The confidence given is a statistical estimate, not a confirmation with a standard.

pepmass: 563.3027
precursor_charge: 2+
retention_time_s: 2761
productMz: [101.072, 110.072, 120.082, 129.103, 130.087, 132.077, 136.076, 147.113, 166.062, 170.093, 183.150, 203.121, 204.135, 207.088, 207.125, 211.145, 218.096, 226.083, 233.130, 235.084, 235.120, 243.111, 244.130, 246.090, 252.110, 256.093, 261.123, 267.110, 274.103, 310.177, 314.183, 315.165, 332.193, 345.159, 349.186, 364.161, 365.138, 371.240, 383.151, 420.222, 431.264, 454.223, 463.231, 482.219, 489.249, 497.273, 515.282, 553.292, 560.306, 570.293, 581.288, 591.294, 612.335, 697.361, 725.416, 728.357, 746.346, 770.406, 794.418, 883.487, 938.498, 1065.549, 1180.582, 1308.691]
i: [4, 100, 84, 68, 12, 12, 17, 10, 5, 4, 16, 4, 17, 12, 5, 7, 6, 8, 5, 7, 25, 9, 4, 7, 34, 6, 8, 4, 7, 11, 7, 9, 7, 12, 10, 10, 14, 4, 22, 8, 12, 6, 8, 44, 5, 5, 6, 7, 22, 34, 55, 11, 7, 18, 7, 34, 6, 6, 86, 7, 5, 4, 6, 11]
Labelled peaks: 147.113 -> y1+ +K; 310.177 -> y2+ +Y; 570.293 -> y4+ +PY; 770.406 -> y6+ +SI; 883.487 -> y7+ +I; 243.111 -> b2+ +NQ; 129.103 -> y1-H2O+; 130.087 -> y1-NH3+; 497.273 -> y8-H2O++; 226.083 -> b2-NH3+; 101.072 -> immonium Q; 136.076 -> immonium Y
What it could be:
1. NQISIPYYK, 90%
Mods: none; Bonds covered: 5 of 8; Source protein: Phosphoenolpyruvate-protein phosphotransferase (ptsP, A0A0B7H0V0); Location: 25-33; Observed mass: 1124.591 Da; Stretches of unproven order: N1-Q2, S4-I5, P6-Y7
Likely also present: HNMVVFPLKDGTIPHEVQGK, 4+, precursor 562.30. Ions: 204.135 -> y2+; 252.110 -> b2+; 332.193 -> y3+; 383.151 -> b3+; 431.264 -> y4+; 482.219 -> b4+; 560.306 -> y5+; 581.288 -> b5+; 697.361 -> y6+; 728.357 -> b6+; 794.418 -> y7+; 938.498 -> b8+; 1308.691 -> y12+

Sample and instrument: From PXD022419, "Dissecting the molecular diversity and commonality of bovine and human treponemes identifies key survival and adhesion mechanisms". Sample details: material: cell pellet. Protein digestion was performed with trypsin. The data come from Q Exactive.